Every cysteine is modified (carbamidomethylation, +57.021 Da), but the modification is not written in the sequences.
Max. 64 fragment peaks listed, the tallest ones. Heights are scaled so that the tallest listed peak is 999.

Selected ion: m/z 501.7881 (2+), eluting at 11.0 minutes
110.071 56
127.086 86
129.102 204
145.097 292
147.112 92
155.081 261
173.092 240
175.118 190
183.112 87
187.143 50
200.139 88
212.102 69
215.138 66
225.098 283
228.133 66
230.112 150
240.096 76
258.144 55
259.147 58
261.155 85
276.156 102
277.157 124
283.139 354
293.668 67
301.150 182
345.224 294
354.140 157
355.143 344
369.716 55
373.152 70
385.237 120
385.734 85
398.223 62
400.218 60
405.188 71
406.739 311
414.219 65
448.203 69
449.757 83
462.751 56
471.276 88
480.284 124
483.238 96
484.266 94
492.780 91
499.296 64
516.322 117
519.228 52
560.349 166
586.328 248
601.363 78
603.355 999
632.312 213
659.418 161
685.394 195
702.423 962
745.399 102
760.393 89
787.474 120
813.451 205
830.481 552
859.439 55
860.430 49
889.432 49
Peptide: ATQVSK(+43.01)GIR
Assignment confidence: 0.90
Calculated monoisotopic mass: 1001.5618 Da
Precursor mass error: -0.1 ppm
Matched intensity: 59%
Backbone bonds with an ion: 6 of 8
Labelled peaks: a2 145.097; b2-H2O 155.081; b2 173.092; y1 175.118; int QV-CO 200.139; int TQ-H2O 212.102; int QV 228.133; int TQ 230.112; b3-H2O 283.139; y5-NH3(2+) 293.668; b3 301.150; y3 345.224; b4 400.218; y7-H2O(2+) 406.739; prec-H2O(2+) 492.780; y4-NH3 499.296; y4 516.322; y5-NH3 586.328; y5 603.355; y6-NH3 685.394; y6 702.423; y7-NH3 813.451; y7 830.481

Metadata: The sample comes from Homo sapiens. Sample details: material: colon biopsy tissue; clinical group: severe ulcerative colitis; treatment: none (no infliximab history). Digestion enzyme: trypsin. The instrument was Orbitrap Exploris 480, and the fragmentation method was HCD.